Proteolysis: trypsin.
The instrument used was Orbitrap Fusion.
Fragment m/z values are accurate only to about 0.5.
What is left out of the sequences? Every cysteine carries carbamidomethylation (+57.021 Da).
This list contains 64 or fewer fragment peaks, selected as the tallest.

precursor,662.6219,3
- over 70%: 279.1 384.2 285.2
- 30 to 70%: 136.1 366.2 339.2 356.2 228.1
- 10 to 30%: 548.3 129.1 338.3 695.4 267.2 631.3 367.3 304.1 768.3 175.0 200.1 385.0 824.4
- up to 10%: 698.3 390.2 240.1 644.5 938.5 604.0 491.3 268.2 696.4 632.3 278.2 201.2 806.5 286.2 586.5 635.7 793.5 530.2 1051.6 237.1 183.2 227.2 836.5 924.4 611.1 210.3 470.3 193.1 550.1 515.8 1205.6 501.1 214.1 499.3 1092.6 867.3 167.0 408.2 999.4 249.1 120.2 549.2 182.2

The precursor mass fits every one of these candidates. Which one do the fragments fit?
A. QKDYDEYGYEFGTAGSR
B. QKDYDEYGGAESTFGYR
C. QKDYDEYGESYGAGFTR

A.

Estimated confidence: very strong, 99%
Fragment matches: immonium F (120.2), b2²⁺ (129.1), immonium Y (136.1), y1 (175.0), b2-NH3 (240.1), y4 (390.2), y5 (491.3), y6-H2O (530.2), y6 (548.3), y6 isotope (549.2), y7 (695.4), y7 isotope (696.4), y8 (824.4), b7-H2O (924.4), b8 (999.4)